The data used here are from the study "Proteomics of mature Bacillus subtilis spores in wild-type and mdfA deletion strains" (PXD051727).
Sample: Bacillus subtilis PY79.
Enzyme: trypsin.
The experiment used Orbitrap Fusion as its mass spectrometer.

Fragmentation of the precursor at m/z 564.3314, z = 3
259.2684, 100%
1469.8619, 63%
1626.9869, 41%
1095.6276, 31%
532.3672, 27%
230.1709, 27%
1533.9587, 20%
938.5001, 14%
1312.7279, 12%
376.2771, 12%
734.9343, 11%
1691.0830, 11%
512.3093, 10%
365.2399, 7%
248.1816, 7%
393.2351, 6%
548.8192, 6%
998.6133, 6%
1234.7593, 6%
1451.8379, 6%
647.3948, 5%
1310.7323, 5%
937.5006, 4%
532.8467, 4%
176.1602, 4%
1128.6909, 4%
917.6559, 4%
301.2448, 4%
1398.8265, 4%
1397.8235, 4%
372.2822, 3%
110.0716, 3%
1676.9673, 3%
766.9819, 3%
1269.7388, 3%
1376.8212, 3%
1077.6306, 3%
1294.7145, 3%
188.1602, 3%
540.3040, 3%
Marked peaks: 1095.63 b5-CH4SO+, 532.37 y3+, 230.17 cleaved tag, 376.28 y1+, 512.31 a2+, 365.24 a1+, 393.24 b1+, 1234.76 y7-CH4SO+, 647.39 y4+, 540.30 b2+
Candidate peptides: {"(tmt)-YFM(ox)K(tmt)DGVK(tmt)": "90%"}
Modifications: a TMT 6/10/11-plex tag on the N-terminus, oxidation on M3, a TMT 6/10/11-plex tag on K4 and a TMT 6/10/11-plex tag on K8 | Theoretical neutral mass: 1689.9732 Da | Organism: Bacillus subtilis | Residues whose order the peaks leave open: M3-K4, G6-V7